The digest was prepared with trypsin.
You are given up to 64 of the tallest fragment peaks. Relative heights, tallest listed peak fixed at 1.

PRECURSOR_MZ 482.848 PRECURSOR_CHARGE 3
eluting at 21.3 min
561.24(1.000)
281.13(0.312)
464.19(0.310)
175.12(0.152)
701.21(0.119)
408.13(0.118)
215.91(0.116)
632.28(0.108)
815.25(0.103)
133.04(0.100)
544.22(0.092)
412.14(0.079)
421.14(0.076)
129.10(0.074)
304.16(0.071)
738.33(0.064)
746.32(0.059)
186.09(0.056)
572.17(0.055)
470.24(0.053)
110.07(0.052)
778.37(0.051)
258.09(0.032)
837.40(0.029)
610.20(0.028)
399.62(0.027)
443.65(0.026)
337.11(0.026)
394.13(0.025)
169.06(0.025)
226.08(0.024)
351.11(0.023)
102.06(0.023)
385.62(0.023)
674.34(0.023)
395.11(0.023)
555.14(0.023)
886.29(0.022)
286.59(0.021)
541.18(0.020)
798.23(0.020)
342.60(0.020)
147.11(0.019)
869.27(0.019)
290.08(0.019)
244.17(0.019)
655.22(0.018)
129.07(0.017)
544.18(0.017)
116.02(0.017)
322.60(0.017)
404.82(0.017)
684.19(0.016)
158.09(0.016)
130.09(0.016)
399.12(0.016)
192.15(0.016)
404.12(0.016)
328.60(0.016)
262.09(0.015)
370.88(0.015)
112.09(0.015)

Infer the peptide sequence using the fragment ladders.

The 3+ precursor at m/z 482.848 corresponds to a neutral mass of 1445.522 Da.

Series: y; read from: C-terminus; start: water plus a proton (19.018):
y1 175.12: +156.10 = R
y2 304.16: +129.04 = E
y3 464.19: +160.03 = C(+57.02)
y4 561.24: +97.05 = P
y5 632.28: +71.04 = A
y6 746.32: +114.04 = N
End of the y ladder to MH+: 700.21 = a stretch that the mass alone does not identify

Beginning at a proton (1.007), read the b ions from the N-terminus:
b 412.14: +411.13 = a stretch that the mass alone does not identify
b 572.17: +160.03 = C(+57.02)
b 701.21: +129.04 = E
b 815.25: +114.04 = N
b 886.29: +71.04 = A

Partial sequence: {411.13}C(cam)ENAPC(cam)ER.

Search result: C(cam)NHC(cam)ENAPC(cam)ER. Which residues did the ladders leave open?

C(cam)NH accounts for the 411.13 gap (calc. 411.132).
The peptide's calculated mass is 1445.523 Da.

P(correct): 99%
Annotated peaks: 102.06: imm E, 110.07: imm H, 112.09: imm R-NH3, 133.04: a1, 158.09: y1-NH3, 175.12: y1, 186.09: internal NA, 258.09: internal PC(cam), 262.09: internal C(cam)E-CO, 281.13: y4 2+, 286.59: b4 2+, 290.08: internal C(cam)E, 304.16: y2, 342.60: b5-NH3 2+, 351.11: b5 2+, 394.13: b3-H2O, 395.11: b3-NH3, 399.12: b6-H2O 2+, 399.62: b6-NH3 2+, 404.12: internal C(cam)EN, 408.13: b6 2+, 412.14: b3, 443.65: b7 2+, 464.19: y3, 541.18: internal NHC(cam)E, 544.18: a4, 544.22: y4-NH3, 555.14: b4-NH3, 561.24: y4, 572.17: b4, 632.28: y5, 684.19: b5-NH3, 701.21: b5, 746.32: y6, 798.23: b6-NH3, 815.25: b6, 869.27: b7-NH3, 886.29: b7